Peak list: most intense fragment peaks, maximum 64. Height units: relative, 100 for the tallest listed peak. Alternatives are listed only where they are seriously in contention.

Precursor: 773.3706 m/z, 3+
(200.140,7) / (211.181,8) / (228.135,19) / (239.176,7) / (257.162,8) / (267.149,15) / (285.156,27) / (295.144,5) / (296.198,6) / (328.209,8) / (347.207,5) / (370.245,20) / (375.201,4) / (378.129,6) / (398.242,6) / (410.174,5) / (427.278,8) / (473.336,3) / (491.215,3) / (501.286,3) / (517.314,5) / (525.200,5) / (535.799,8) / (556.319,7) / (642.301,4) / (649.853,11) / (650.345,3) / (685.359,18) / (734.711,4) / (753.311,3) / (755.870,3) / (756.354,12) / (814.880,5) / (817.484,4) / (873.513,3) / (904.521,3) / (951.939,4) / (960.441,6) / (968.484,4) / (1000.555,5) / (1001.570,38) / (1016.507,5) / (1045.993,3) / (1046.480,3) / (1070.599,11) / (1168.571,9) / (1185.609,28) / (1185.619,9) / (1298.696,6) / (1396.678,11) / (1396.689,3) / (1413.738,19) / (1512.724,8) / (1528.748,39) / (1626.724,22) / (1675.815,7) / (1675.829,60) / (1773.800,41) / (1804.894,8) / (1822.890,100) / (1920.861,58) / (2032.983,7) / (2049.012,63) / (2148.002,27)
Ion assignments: 328.21 = y(2), 427.28 = y(3), 556.32 = y(4), 685.36 = y(5), 817.48 = y(6), 904.52 = y(7), 1001.57 = y(8), 501.29 = y(8)++, 1168.57 = y(9), 642.30 = y(10)++, 1396.68 = y(11), 756.35 = y(12)++, 1626.72 = y(13), 1773.80 = y(14), 1920.86 = y(15), 1045.99 = y(17)++, 2148.00 = y(18), 228.14 = b(3), 285.16 = b(4), 398.24 = b(5), 1070.60 = y(9)-H3PO4, 535.80 = y(9)-H3PO4++, 1185.62 = y(10)-H3PO4, 1298.70 = y(11)-H3PO4, 649.85 = y(11)-H3PO4++, 1413.74 = y(12)-H3PO4, 1528.75 = y(13)-H3PO4, 1675.82 = y(14)-H3PO4, 1822.89 = y(15)-H3PO4, 951.94 = y(15)-H2O++, 968.48 = y(16)-H3PO4++, 267.15 = b(4)-H2O, 200.14 = a(3), 257.16 = a(4), 370.25 = a(5), 295.14 = int FF, 375.20 = int GGIF, 378.13 = int FDD, 410.17 = int FFD, 491.22 = int FDDL, 525.20 = int FFDD
Sequences that fit:
* GIGGIFFDDLDS(ph)PSK(+4)EEVFR(+6) (prob. 99%)
Chemical formula: C95[13C]6H147[2H]4N24O36P; Calculated monoisotopic mass: 2317.0913 Da; Error: -0.6 ppm; Intensity explained: 71%; Bonds covered: 17 of 19; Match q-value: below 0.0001; From protein: Oxygen-dependent coproporphyrinogen-III oxidase, mitochondrial (CPOX, P36551)

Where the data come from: Source organism: Homo sapiens. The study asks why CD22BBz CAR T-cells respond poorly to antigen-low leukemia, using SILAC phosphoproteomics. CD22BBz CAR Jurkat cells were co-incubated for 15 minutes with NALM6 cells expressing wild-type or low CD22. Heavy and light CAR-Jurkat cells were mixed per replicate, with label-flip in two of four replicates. Proteins were proteolysed with trypsin. MS instrument: Q Exactive HF-X. Where isotope peaks gave a fragment's charge, it was converted to its singly charged m/z.